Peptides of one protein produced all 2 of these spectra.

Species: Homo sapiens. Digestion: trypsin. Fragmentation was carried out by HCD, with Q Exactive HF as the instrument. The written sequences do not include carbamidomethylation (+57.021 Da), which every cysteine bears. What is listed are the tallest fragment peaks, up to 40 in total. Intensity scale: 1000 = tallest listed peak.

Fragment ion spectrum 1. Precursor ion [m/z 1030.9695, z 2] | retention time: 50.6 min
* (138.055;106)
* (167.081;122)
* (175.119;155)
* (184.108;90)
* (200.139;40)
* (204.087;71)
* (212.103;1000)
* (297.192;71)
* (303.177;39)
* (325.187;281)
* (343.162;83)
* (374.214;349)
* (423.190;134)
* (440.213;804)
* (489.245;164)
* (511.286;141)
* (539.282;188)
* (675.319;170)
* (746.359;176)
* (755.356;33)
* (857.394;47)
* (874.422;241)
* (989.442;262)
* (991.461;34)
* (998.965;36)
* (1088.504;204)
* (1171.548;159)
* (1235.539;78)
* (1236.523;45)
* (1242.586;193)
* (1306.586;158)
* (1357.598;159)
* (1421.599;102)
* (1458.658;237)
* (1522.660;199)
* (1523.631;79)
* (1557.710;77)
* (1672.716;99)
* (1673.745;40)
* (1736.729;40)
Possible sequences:
* PNIDVTDAM(+15.99)VDQAWDAQR (confidence 0.99)
Peak assignments:
b2: 212.103
b4: 440.213
y3: 374.214
b3: 325.187
y8: 989.442
y7: 874.422
y13-CH4SO: 1458.658
y9: 1088.504
y13: 1522.660
y11-CH4SO: 1242.586
b5: 539.282
y6: 746.359
y5: 675.319
y4: 489.245
y10-CH4SO: 1171.548
y11: 1306.586
y1: 175.119
a5: 511.286
b4-NH3: 423.190
y12: 1421.599
a2: 184.108
int. NID: 343.162
y10: 1235.539
a3: 297.192
y7-NH3: 857.394
y2: 303.177
p-CH4SO^2: 998.965
b7: 755.356

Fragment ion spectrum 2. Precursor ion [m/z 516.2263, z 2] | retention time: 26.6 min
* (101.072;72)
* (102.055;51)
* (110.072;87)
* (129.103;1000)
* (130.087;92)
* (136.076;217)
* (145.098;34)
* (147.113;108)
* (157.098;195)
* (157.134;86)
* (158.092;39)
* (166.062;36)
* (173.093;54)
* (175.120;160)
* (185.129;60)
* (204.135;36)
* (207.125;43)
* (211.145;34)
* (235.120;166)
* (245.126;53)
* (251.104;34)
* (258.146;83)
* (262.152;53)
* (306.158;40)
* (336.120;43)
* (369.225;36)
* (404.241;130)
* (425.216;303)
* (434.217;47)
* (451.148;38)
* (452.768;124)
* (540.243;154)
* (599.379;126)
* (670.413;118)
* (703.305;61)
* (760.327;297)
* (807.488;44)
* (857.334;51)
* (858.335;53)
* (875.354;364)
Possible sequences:
* GVDGYDYSR (confidence 0.99)
Peak assignments:
a2: 129.103
y7: 875.354
y3: 425.216
y6: 760.327
imm Y: 136.076
b2: 157.098
y1: 175.120
y4: 540.243
y5: 703.305
y2: 262.152
y2-NH3: 245.126
y7-NH3: 858.335
b8: 857.334
int. DGY: 336.120
y1-NH3: 158.092
int. DGYD: 451.148
int. YS: 251.104

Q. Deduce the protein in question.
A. Angiotensin-converting enzyme 2 (ACE2, Q9BYF1).

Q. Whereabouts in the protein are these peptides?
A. GVDGYDYSR (211-219), PNIDVTDAMVDQAWDAQR (289-306).

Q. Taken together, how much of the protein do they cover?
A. Residues covered: 27; residues in the protein: 805; coverage: 3%.